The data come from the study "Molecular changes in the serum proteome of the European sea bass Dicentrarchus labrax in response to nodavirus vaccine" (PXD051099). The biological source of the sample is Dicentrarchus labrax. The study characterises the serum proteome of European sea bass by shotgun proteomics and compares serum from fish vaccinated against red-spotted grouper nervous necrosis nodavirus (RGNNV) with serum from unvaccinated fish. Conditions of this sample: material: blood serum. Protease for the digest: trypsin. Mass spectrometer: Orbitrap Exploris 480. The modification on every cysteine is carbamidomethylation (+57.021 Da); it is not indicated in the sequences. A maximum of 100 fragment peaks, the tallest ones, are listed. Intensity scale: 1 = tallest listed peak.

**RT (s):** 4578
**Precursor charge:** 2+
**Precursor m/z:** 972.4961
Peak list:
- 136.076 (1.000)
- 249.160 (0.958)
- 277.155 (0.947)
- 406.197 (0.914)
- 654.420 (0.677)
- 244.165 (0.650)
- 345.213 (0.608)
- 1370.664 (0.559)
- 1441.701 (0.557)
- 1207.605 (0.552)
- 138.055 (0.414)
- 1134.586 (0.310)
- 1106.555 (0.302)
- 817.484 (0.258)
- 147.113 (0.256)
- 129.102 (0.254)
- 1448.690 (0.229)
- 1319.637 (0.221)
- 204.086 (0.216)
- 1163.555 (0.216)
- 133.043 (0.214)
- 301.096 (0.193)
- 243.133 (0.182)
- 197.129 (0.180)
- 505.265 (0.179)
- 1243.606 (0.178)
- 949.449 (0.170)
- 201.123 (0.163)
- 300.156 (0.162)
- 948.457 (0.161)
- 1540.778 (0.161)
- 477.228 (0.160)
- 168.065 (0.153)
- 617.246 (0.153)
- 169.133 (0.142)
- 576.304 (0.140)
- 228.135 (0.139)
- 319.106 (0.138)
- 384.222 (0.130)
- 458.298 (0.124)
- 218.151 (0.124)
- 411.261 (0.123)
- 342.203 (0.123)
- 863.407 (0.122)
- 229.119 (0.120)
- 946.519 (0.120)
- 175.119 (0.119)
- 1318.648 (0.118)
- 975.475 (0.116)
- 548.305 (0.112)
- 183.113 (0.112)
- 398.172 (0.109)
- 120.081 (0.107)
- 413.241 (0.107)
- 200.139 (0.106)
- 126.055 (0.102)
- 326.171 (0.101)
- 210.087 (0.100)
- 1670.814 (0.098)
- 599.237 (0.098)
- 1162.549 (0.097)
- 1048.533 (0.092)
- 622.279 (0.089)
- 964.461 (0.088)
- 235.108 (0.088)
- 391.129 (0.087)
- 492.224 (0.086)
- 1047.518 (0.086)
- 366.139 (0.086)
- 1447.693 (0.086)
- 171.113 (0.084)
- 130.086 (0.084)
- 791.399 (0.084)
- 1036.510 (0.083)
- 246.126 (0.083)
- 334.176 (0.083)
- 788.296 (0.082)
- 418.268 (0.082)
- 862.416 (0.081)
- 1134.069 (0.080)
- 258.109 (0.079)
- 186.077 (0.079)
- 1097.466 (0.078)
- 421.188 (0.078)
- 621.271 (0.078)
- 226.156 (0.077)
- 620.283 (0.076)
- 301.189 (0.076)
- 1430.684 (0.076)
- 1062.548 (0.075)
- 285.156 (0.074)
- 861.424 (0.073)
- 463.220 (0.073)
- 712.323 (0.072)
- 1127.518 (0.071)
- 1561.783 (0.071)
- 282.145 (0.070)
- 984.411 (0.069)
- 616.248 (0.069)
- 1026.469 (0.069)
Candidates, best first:
* VGINIEGVDVSAGIQAGGCK - 90%
Mods: only the fixed ones; Chemical formula: C81H138N24O29S; Calculated mass: 1942.9782 Da; Matched intensity: 11%; Bonds covered: 11 of 19; Observed mass: 1942.978 Da; Order not shown by the fragments: V1-N4, G7-V8, A12-I14, G17-C19
Peak assignments: 147.113 y1+; 421.188 y4+; 492.224 y5+; 620.283 y6+; 861.424 y9+; 948.457 y10+; 1047.518 y11+; 1162.549 y12+; 1318.648 y14+; 1447.693 y15+; 384.222 b4+; 130.086 y1-NH3+; 1243.606 y13-H2O+; 1430.684 y15-NH3+; 129.102 a2+; 133.043 imm(C(cam))
Likely also present: YLEVAYTCEYPVITPK (2+, m/z 973.48): 244.165 y2+; 277.155 b2+; 345.213 y3+; 406.197 b3+; 458.298 y4+; 505.265 b4+; 576.304 b5+; 654.420 y6+; 817.484 y7+; 946.519 y8+; 1106.555 y9+; 1207.605 y10+; 1370.664 y11+; 1441.701 y12+; 1540.778 y13+